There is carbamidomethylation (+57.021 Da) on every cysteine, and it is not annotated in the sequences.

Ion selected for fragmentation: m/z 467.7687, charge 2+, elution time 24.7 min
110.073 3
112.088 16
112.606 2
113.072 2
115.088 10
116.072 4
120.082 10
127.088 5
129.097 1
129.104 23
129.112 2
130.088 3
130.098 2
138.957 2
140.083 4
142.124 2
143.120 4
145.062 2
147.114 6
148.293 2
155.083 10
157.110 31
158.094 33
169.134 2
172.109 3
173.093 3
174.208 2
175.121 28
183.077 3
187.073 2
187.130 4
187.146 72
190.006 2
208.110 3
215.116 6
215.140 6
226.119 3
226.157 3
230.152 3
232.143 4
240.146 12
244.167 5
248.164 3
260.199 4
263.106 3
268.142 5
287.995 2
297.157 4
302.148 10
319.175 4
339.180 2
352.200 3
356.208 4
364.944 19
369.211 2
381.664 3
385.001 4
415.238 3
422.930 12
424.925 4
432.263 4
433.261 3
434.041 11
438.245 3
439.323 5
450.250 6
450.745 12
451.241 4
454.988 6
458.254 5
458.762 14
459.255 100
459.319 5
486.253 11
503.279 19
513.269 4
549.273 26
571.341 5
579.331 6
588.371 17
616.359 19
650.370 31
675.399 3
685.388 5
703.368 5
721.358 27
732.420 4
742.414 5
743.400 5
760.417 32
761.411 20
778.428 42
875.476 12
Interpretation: RQAFLSGR [near certain]
Modified residues: none
Formula: C40H67N15O11
Calculated monoisotopic mass: 933.5144 Da
Precursor error: +9.0 ppm
Protein's organism: Homo sapiens
Measured neutral mass: 933.523 Da
Residues the ladder does not order: none
Annotated peaks: immonium R-NH3 at 112.088; immonium F at 120.082; internal SG at 145.062; y1-H2O at 157.110; y1-NH3 at 158.094; y1 at 175.121; y2-NH3 at 215.116; y2 at 232.143; b2-NH3 at 268.142; y3-NH3 at 302.148; y3 at 319.175; b3-NH3 at 339.180; b6²⁺ at 352.200; b3 at 356.208; y4-NH3 at 415.238; y4 at 432.263; p-H2O²⁺ at 458.762; p-NH3²⁺ at 459.255; b4-NH3 at 486.253; b4 at 503.279; y5 at 579.331; a5 at 588.371; b5 at 616.359; y6 at 650.370; b6-H2O at 685.388; a7 at 732.420; b7-H2O at 742.414; b7 at 760.417; y7 at 778.428

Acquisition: Sample species: Homo sapiens. Fragmentation was done with HCD.